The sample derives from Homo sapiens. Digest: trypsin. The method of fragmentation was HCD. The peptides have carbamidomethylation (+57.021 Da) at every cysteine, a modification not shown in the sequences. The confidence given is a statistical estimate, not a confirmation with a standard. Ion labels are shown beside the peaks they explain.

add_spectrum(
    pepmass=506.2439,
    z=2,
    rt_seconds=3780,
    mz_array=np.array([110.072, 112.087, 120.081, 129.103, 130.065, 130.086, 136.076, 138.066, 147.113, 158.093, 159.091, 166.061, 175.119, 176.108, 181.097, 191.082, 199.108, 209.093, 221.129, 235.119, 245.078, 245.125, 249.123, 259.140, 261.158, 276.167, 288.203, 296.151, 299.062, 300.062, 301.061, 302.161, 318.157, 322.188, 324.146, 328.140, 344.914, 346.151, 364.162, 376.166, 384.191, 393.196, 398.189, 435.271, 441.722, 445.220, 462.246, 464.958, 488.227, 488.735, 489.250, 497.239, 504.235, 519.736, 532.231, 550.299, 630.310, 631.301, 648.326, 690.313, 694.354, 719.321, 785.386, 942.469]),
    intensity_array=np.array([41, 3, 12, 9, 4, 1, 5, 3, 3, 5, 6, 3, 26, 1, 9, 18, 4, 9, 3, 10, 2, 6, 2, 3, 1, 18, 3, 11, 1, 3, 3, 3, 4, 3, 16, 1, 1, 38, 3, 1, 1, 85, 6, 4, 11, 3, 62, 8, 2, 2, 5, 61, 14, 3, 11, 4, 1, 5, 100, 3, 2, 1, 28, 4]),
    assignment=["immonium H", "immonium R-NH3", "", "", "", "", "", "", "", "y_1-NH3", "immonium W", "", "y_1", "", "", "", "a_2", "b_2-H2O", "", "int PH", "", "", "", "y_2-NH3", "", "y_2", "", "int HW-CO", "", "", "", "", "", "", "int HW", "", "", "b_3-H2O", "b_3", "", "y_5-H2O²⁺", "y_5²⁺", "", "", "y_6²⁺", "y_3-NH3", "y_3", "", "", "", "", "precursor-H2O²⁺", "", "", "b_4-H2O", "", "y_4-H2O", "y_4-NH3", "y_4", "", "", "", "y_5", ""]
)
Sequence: EPHWWTR - 0.99
Modifications: none; Formula: C48H62N14O11; Theoretical neutral mass: 1010.4722 Da; Error: +1.0 ppm; Intensity explained: 77%; Observed mass: 1010.473 Da; Order not shown by the fragments: none